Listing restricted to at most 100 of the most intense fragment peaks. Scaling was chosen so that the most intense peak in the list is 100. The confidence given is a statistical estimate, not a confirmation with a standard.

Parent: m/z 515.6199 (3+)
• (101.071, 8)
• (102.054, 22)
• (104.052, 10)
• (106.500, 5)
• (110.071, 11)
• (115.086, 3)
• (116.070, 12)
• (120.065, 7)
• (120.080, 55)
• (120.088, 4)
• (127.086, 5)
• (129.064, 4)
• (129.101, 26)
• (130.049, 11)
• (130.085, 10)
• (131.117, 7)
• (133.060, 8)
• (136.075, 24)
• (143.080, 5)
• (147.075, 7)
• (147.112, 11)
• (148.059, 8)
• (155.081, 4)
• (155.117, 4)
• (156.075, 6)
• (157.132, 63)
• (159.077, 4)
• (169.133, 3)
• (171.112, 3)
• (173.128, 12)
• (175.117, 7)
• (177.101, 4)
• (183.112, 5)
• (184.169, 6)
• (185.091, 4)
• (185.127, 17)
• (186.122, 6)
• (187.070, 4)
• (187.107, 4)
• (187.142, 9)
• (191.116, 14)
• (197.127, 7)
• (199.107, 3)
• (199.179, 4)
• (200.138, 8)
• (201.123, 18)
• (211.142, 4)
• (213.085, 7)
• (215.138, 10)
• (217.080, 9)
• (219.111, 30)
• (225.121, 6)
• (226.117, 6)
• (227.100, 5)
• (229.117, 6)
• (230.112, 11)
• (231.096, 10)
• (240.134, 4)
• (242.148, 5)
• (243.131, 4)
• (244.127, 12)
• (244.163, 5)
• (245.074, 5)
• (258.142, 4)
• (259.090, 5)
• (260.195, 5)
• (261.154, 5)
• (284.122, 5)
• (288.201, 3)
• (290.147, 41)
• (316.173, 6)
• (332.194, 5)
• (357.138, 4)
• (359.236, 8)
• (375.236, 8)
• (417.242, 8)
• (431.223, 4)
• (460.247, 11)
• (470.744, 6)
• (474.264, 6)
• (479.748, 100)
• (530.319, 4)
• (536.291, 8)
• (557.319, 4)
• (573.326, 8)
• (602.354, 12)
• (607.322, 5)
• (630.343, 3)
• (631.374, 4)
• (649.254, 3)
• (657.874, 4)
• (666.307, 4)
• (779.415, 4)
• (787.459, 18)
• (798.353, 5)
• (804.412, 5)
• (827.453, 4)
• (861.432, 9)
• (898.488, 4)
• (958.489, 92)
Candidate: AIFAAIPGSDKDIAR (high)
Chemical formula: C69H113N19O21; Matched intensity: 42%; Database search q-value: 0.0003; From protein: Flavodoxin (GXM18_28495, A0ABX6JJP5); Measured neutral mass: 1543.838 Da; Residues whose order the peaks leave open: A1-I2, S9-D10, I13-A14
Peaks accounted for:
- y9²⁺, 479.75
- y9, 958.49
- a2, 157.13
- imm(F), 120.08
- int FAA, 290.15
- b2, 185.13
- y5, 602.35
- y8, 861.43
- b11²⁺, 536.29
- y3, 359.24
- y1, 175.12
- b5, 474.26
- y9-H2O²⁺, 470.74
- y7, 804.41
- b3, 332.19
- y12²⁺, 607.32
- int PGSD, 357.14
- y8²⁺, 431.22

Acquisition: The sample comes from Blautia producta ATCC 27340 = DSM 2950. Sample details: strain: DSM 2950; genome: CP039126; material: cells; time: exponential phase; medium: YCFA; extract: low-molecular-weight fraction, basic depletion (ACN/TEAB). The protease used was trypsin. Fragment ions were generated by HCD.